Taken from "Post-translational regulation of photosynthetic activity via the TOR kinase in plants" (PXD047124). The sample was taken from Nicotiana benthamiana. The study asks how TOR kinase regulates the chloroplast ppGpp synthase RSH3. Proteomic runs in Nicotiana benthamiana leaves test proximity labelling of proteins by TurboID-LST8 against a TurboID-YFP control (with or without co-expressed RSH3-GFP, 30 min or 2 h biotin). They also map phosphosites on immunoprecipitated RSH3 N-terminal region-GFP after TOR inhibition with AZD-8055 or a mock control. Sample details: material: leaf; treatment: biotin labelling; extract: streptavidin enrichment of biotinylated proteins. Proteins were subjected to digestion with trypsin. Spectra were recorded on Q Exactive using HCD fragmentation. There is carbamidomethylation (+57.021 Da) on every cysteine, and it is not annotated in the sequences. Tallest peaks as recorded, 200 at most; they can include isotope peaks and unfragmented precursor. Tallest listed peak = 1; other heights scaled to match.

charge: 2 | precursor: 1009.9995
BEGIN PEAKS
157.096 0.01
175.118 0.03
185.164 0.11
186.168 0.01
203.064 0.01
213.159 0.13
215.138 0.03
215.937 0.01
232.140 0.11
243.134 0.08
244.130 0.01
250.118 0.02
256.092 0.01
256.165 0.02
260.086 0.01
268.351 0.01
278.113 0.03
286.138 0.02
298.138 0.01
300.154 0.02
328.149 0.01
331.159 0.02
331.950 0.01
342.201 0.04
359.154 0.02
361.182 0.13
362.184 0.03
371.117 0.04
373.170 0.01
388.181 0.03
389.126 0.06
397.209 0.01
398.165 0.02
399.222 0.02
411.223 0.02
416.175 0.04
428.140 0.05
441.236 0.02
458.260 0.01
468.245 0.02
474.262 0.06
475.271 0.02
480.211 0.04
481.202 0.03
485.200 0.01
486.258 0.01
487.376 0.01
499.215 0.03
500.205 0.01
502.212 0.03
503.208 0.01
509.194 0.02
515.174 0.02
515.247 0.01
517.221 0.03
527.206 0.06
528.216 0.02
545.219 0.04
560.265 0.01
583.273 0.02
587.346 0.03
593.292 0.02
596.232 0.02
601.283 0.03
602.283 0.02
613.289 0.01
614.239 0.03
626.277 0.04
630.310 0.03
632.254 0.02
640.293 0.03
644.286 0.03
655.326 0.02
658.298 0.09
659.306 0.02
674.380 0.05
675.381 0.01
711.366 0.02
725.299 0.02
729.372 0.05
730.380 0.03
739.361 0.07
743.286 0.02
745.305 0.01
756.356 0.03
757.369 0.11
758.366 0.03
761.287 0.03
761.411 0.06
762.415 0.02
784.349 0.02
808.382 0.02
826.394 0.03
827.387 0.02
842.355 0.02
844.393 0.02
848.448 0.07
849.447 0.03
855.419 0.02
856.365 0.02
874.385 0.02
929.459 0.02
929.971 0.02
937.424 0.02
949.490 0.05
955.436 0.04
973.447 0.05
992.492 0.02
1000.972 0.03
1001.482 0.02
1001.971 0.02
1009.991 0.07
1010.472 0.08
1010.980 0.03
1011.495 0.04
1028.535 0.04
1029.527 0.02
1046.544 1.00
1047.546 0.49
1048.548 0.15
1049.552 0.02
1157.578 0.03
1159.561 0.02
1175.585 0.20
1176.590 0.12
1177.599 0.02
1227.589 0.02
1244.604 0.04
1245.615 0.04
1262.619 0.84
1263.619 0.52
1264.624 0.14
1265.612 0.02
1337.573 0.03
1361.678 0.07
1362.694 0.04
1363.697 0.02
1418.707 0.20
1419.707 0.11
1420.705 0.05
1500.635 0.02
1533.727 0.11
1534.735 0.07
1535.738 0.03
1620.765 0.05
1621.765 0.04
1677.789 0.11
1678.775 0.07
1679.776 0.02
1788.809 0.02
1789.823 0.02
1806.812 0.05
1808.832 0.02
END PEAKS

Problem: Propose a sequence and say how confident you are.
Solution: VLEGSDGVSEPTSSSLIEGR, 0.99

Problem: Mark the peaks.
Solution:
- internal GV, 157.096
- y1, 175.118
- a2, 185.164
- a2 isotope, 186.168
- internal SD, 203.064
- b2, 213.159
- internal LE-CO, 215.138
- y2, 232.140
- internal LE, 243.134
- internal GVS, 244.130
- internal GSD, 260.086
- internal PTS, 286.138
- internal LEG, 300.154
- internal EPT, 328.149
- b3, 342.201
- internal SDGV, 359.154
- y3, 361.182
- y3 isotope, 362.184
- internal GVSE, 373.170
- internal EGSD, 389.126
- b4, 399.222
- a5, 458.260
- b5-H2O, 468.245
- y4, 474.262
- b5, 486.258
- b6-H2O, 583.273
- y5, 587.346
- b6, 601.283
- b6 isotope, 602.283
- a7, 630.310
- b7-H2O, 640.293
- b7, 658.298
- b7 isotope, 659.306
- y6, 674.380
- y6 isotope, 675.381
- a8, 729.372
- a8 isotope, 730.380
- b8-H2O, 739.361
- b8, 757.369
- b8 isotope, 758.366
- y7, 761.411
- y7 isotope, 762.415
- b9-H2O, 826.394
- y8, 848.448
- y8 isotope, 849.447
- y9, 949.490
- b10-H2O, 955.436
- b10, 973.447
- p^2+, 1009.991
- y10-H2O, 1028.535
- y10, 1046.544
- y10 isotope, 1047.546
- y10 2nd isotope, 1048.548
- y10 3rd isotope, 1049.552
- y11-H2O, 1157.578
- y11, 1175.585
- y11 isotope, 1176.590
- y11 2nd isotope, 1177.599
- y12-H2O, 1244.604
- y12-H2O isotope, 1245.615
- y12, 1262.619
- y12 isotope, 1263.619
- y12 2nd isotope, 1264.624
- y13, 1361.678
- y14, 1418.707
- y14 isotope, 1419.707
- y14 2nd isotope, 1420.705
- y15, 1533.727
- y15 isotope, 1534.735
- y15 2nd isotope, 1535.738
- y16, 1620.765
- y16 isotope, 1621.765
- y17, 1677.789
- y18-H2O, 1788.809
- y18-H2O isotope, 1789.823

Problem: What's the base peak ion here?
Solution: That's y10 at m/z 1046.544, in other words the last 10 residues (PTSSSLIEGR), charge 1+.

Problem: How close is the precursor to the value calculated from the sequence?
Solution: +2.0 ppm, based on a calculated m/z of 1009.9975.

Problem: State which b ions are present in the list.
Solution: b2, b3, b4, b5, b6, b7, b8 and b10.

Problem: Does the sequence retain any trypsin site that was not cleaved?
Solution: Zero missed sites.